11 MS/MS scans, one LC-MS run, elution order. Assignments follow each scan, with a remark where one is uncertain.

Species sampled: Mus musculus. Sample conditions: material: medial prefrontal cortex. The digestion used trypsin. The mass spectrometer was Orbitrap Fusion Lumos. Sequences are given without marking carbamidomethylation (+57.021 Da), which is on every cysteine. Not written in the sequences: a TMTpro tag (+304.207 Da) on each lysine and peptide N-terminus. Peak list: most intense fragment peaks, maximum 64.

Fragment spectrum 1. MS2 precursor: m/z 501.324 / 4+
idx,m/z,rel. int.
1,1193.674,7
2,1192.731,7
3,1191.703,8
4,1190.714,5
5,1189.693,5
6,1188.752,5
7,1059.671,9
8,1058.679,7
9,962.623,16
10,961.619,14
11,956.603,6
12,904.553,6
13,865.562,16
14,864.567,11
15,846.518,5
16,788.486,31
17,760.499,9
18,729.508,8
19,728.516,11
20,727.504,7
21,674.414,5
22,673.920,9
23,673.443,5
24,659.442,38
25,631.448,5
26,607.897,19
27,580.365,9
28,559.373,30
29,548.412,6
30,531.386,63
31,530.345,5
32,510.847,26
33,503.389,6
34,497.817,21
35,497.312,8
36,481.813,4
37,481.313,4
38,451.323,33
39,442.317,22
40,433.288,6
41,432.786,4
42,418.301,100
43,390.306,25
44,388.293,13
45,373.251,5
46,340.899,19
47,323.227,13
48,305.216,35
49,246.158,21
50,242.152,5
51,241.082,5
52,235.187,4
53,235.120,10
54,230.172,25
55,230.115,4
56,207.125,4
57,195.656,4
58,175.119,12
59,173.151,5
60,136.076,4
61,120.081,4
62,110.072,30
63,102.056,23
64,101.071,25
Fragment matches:
* 451.323 = y1
* 442.317 = y2++
* 510.847 = y3++
* 340.899 = y3+++
* 559.373 = y4++
* 373.251 = y4+++
* 607.897 = y5++
* 418.301 = b1
* 531.386 = b2
* 659.442 = b3
* 788.486 = b4
* 390.306 = a1
* 503.389 = a2
* 631.448 = a3
* 207.125 = internal-PH-CO
* 235.120 = internal-PH
* 242.152 = internal-IQ
* 101.071 = Imm-Q
* 102.056 = Imm-E
* 110.072 = Imm-H
* 305.216 = cleaved tag
Proposed sequence: IIQEPPHKK [very high, 99%]
Calculated mass: 2001.2557 Da
Bonds covered: 8 of 8
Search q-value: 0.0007

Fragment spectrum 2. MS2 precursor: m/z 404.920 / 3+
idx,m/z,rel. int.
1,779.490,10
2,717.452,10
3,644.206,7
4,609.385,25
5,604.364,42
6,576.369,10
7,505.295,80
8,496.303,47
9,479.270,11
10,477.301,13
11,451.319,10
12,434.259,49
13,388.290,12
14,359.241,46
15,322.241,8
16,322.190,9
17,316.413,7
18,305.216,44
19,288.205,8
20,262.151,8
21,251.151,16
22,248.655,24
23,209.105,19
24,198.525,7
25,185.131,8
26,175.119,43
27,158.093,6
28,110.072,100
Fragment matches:
* 175.119 = y1
* 288.205 = y2
* 359.241 = y3
* 496.303 = y4
* 248.655 = y4++
* 609.385 = y5
* 779.490 = y7
* 434.259 = b1
* 505.295 = b2
* 604.364 = b3
* 717.452 = b4
* 158.093 = y1-NH3
* 479.270 = y4-NH3
* 477.301 = a2
* 576.369 = a3
* 185.131 = internal-AL
* 209.105 = internal-HA
* 251.151 = internal-LH
* 322.190 = internal-LHA
* 110.072 = Imm-H
* 305.216 = cleaved tag
Proposed sequence: EAVLHALR [very high, 99%]
Calculated mass: 1211.7311 Da
Bonds covered: 7 of 7
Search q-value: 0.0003

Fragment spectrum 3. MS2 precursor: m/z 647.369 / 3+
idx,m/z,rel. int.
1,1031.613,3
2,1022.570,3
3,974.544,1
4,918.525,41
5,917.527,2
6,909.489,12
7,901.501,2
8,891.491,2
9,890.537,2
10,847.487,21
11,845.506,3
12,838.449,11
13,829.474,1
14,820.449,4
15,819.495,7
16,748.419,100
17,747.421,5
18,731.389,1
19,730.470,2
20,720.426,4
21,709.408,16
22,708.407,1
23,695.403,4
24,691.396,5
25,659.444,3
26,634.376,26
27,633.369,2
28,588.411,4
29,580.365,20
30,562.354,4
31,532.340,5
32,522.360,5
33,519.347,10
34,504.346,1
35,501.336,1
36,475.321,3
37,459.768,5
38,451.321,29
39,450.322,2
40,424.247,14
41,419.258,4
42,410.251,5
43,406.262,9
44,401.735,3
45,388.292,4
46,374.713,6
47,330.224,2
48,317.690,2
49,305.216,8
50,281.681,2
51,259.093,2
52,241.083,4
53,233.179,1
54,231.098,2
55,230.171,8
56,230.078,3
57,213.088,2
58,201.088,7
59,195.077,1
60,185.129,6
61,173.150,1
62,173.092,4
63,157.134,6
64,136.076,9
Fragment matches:
* 451.321 = y1
* 580.365 = y2
* 709.408 = y3
* 838.449 = y4
* 909.489 = y5
* 1022.570 = y6
* 406.262 = b1
* 519.347 = b2
* 634.376 = b3
* 748.419 = b4
* 847.487 = b5
* 918.525 = b6
* 1031.613 = b7
* 562.354 = y2-H2O
* 281.681 = y2-H2O++
* 691.396 = y3-H2O
* 501.336 = b2-H2O
* 731.389 = b4-NH3
* 829.474 = b5-H2O
* 901.501 = b6-NH3
* 720.426 = a4
* 819.495 = a5
* 157.134 = internal-AI-CO
* 173.092 = internal-AE-CO
* 185.129 = internal-AI
* 201.088 = internal-AE
* 230.078 = internal-DN
* 231.098 = internal-EE-CO
* 241.083 = internal-EE-H2O
* 259.093 = internal-EE
* 305.216 = cleaved tag
Proposed sequence: TLDNVAIAEEEK [very high, 99%]
Calculated mass: 1939.0759 Da
Bonds covered: 11 of 11
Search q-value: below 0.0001

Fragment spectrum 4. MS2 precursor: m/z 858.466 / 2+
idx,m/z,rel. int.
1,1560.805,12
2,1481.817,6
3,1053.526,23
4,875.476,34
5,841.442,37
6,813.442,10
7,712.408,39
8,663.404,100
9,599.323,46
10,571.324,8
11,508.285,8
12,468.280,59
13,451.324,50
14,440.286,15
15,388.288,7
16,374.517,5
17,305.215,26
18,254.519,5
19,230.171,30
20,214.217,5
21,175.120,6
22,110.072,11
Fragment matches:
* 451.324 = y1
* 663.404 = y3
* 875.476 = y5
* 468.280 = b1
* 599.323 = b2
* 712.408 = b3
* 841.442 = b4
* 1053.526 = b6
* 440.286 = a1
* 571.324 = a2
* 305.215 = cleaved tag
Proposed sequence: YMLEPDPDK [very high, 99%]
Calculated mass: 1714.9097 Da
Bonds covered: 6 of 8
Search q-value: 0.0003

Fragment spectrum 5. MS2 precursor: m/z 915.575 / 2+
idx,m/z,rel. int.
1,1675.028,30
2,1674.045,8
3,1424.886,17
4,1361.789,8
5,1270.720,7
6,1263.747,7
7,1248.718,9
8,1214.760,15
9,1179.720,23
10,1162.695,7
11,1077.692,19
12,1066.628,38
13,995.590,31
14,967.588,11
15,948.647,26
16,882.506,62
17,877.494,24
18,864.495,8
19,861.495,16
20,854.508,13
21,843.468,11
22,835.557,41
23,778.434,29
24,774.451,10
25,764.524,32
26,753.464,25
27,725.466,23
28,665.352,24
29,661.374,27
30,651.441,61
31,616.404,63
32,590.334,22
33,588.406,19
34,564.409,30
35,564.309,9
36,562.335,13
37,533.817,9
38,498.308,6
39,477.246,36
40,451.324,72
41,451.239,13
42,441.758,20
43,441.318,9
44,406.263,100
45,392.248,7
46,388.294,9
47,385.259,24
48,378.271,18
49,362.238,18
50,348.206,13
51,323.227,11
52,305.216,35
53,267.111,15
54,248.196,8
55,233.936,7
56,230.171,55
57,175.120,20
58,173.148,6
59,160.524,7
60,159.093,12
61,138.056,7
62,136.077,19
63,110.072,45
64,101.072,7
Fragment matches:
* 451.324 = y1
* 564.409 = y2
* 651.441 = y3
* 764.524 = y4
* 835.557 = y5
* 948.647 = y6
* 1077.692 = y7
* 1214.760 = y8
* 1424.886 = y10
* 406.263 = b1
* 616.404 = b3
* 753.464 = b4
* 882.506 = b5
* 441.758 = b5++
* 995.590 = b6
* 1066.628 = b7
* 533.817 = b7++
* 1179.720 = b8
* 864.495 = b5-H2O
* 378.271 = a1
* 588.406 = a3
* 725.466 = a4
* 854.508 = a5
* 267.111 = internal-HE
* 348.206 = internal-PLH
* 477.246 = internal-PLHE
* 590.334 = internal-PLHEI
* 661.374 = internal-PLHEIA
* 110.072 = Imm-H
* 305.216 = cleaved tag
Proposed sequence: TPLHEIALSIK [very high, 99%]
Calculated mass: 1829.1272 Da
Bonds covered: 9 of 10
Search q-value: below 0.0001

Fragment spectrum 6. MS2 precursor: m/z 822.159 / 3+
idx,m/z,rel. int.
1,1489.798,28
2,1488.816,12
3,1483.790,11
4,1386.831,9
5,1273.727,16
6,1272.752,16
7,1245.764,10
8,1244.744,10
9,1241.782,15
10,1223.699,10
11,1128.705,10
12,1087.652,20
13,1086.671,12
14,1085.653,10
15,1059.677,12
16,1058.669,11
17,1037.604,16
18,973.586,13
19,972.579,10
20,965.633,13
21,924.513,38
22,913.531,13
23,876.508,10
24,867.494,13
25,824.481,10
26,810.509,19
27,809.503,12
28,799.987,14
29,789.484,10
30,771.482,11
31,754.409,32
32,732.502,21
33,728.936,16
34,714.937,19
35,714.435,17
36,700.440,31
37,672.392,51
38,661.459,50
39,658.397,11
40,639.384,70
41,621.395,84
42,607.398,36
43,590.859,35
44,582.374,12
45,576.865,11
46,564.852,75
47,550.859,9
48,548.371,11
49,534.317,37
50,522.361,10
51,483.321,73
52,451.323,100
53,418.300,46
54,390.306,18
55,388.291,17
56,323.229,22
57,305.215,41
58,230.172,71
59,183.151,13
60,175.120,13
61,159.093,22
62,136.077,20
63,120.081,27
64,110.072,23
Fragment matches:
* 451.323 = y1
* 639.384 = y3
* 754.409 = y4
* 867.494 = y5
* 924.513 = y6
* 1037.604 = y7
* 1223.699 = y8
* 418.300 = b1
* 965.633 = b3
* 483.321 = b3++
* 1128.705 = b4
* 564.852 = b4++
* 1241.782 = b5
* 621.395 = b5++
* 714.435 = b6++
* 913.531 = b10++
* 390.306 = a1
* 136.077 = Imm-Y
* 159.093 = Imm-W
* 305.215 = cleaved tag
* 714.937 = b6++ iso1
Proposed sequence: IKDYLWLGLDGMK [very high, 99%]
Calculated mass: 2463.4381 Da
Bonds covered: 10 of 12
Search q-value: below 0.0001

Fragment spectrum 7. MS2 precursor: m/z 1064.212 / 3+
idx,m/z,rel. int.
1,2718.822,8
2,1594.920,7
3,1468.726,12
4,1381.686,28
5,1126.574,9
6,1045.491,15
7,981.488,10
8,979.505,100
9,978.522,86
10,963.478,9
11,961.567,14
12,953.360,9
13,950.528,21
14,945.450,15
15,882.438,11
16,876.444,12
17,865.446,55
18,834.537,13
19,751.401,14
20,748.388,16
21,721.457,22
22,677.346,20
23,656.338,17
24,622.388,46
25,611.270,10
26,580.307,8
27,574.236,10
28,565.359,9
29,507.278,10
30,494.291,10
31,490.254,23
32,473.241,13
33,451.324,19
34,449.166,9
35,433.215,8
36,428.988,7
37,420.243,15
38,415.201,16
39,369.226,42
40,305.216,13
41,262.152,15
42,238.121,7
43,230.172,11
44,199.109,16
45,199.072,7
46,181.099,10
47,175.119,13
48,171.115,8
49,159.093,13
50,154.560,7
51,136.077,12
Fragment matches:
* 175.119 = y1
* 369.226 = y3
* 656.338 = y6
* 882.438 = y8
* 979.505 = y9
* 490.254 = y9++
* 1126.574 = y10
* 1381.686 = y13
* 1468.726 = y14
* 420.243 = b1
* 507.278 = b2
* 751.401 = b4
* 865.446 = b6
* 978.522 = b7
* 433.215 = y8-NH3++
* 950.528 = a7
* 611.270 = internal-PPEASE
* 305.216 = cleaved tag
Proposed sequence: DSPFGGLPTFSLAQSPASFPPEASEPPR [high, 90%]
Calculated mass: 3189.5943 Da
Bonds covered: 13 of 27
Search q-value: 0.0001
Probably mixed in: GEADAQSITVLAMWMIEHPGHEDEEEPQPSSTADSR, charge 4, m/z 1064.50; its peaks: y2 262.152, b4 677.346, b5 748.388, b6 876.444, b7 963.478

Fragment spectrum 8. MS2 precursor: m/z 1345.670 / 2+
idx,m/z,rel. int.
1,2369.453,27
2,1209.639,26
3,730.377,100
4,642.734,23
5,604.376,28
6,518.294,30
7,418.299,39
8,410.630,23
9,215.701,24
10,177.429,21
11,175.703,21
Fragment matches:
* 518.294 = y4
* 730.377 = y6
* 418.299 = b1
* 604.376 = b2
Proposed sequence: LWVSYFSGDSQTGLDPDLETR [low, 60%]

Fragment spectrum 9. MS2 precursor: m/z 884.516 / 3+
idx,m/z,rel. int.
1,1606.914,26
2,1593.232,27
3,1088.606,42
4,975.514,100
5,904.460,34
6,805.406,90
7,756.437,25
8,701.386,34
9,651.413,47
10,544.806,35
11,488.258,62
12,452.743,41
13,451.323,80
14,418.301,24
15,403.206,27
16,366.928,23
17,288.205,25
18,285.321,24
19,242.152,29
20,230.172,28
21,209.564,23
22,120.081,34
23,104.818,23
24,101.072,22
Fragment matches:
* 451.323 = y1
* 805.406 = b4
* 975.514 = b6
* 1088.606 = b7
* 101.072 = Imm-Q
Proposed sequence: NEEQVAIIQASTVLSLAEK [high, 90%]
Calculated mass: 2650.5038 Da
Bonds covered: 4 of 18
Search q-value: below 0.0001

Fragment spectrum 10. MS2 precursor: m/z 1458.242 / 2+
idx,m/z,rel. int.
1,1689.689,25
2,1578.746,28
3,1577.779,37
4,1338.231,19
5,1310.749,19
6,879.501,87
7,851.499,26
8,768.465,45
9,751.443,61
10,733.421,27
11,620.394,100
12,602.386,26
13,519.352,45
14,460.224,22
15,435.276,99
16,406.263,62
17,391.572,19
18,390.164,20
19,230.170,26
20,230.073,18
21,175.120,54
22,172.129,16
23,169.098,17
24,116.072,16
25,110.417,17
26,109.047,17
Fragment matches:
* 175.120 = y1
* 435.276 = y3
* 1577.779 = y13
* 406.263 = b1
* 519.352 = b2
* 620.394 = b3
* 751.443 = b4
* 879.501 = b5
* 602.386 = b3-H2O
* 169.098 = internal-PA
* 460.224 = internal-QPAY
Proposed sequence: TLTMQPAYQPEYLYTGGFDFLR [high, 90%]
Calculated mass: 2914.4536 Da
Bonds covered: 8 of 21
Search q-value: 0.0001

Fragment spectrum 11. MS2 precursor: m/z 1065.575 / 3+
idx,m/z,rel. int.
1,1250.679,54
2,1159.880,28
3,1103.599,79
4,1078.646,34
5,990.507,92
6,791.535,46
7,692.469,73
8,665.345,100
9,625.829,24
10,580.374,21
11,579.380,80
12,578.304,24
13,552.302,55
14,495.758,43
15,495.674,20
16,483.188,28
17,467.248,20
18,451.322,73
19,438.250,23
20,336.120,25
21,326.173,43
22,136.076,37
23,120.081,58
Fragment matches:
* 451.322 = y1
* 579.380 = y2
* 692.469 = y3
* 791.535 = y4
* 1078.646 = y7
* 578.304 = b3
* 665.345 = b4
* 990.507 = b7
* 1103.599 = b8
* 1250.679 = b9
* 326.173 = internal-PID
* 336.120 = internal-YGD
* 483.188 = internal-FYGD
* 120.081 = Imm-F
* 136.076 = Imm-Y
Proposed sequence: ASDSPIDLFYGDFVGDISEAVIQK [high, 90%]
Calculated mass: 3193.6680 Da
Bonds covered: 10 of 23
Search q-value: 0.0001